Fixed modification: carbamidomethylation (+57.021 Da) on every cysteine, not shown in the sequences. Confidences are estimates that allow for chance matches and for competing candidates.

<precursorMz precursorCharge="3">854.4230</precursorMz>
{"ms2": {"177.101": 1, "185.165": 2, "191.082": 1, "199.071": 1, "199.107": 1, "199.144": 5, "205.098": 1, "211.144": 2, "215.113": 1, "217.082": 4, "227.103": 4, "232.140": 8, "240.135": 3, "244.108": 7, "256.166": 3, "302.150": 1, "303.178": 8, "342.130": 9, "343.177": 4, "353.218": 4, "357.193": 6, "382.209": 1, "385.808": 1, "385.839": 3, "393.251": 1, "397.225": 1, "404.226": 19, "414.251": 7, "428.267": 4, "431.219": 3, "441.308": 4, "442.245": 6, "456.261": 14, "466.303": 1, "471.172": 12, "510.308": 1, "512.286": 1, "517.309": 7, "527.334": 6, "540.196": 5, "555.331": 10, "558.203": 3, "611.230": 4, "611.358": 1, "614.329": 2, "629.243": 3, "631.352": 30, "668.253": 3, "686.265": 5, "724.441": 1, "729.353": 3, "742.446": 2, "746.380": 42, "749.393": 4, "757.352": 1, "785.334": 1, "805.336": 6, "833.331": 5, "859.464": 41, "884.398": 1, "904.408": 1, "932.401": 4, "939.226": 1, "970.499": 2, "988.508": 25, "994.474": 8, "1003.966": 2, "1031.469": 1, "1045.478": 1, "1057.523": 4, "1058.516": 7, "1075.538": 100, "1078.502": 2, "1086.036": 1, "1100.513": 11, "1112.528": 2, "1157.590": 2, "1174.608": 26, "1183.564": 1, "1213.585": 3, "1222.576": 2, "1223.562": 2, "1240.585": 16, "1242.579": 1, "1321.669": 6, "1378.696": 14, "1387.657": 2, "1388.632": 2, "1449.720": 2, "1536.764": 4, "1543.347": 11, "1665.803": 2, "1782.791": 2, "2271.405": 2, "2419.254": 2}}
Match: VVGWLPEDESAGFVSELDNLTAGR
Chance of being right: 99%
PTMs: none
Chemical formula: C113H173N29O39
Calculated monoisotopic mass: 2560.2445 Da
Error: +1.0 ppm
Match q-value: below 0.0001
Measured neutral mass: 2560.247 Da
Residues whose order the peaks leave open: P6-D8, G23-R24
Fragment ions: 1075.538 (y10) | 746.380 (y7) | 859.464 (y8) | 631.352 (y6) | 1174.608 (y11) | 988.508 (y9) | 404.226 (y4) | 1240.585 (b12) | 456.261 (int(VGWL)) | 1378.696 (y13) | 471.172 (int(PEDE)) | 555.331 (b5) | 342.130 (int(PED)) | 303.178 (y3) | 232.140 (y2) | 414.251 (a4) | 244.108 (int(GW)) | 517.309 (y5) | 1058.516 (y10-NH3) | 1321.669 (y12) | 527.334 (a5) | 442.245 (b4) | 357.193 (int(GWL)) | 199.144 (b2) | 343.177 (int(VGW)) | 1536.764 (y15) | 227.103 (int(PE)) | 217.082 (int(ES)) | 1057.523 (y10-H2O) | 558.203 (int(PEDES)) | 256.166 (b3) | 729.353 (y7-NH3) | 629.243 (int(PEDESA)) | 1222.576 (b12-H2O) | 211.144 (int(LP)) | 1387.657 (b13) | 614.329 (y6-NH3) | 970.499 (y9-H2O) | 1157.590 (y11-NH3) | 1112.528 (b10) | 1003.966 (y19^2) | 1665.803 (y16) | 397.225 (int(WLP)) | 215.113 (y2-NH3) | 177.101 (int(GF-CO)) | 1183.564 (b11) | 205.098 (int(GF)) | 199.071 (int(ES-H2O)) | 199.107 (int(PE-CO))

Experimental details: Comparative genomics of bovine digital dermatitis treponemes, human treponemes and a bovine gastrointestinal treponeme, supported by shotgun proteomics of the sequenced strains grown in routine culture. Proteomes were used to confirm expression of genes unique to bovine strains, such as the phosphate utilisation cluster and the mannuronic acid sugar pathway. The sample: organism: Treponema phagedenis; material: cell pellet. The proteins underwent trypsin digestion. Analysis was carried out on Q Exactive.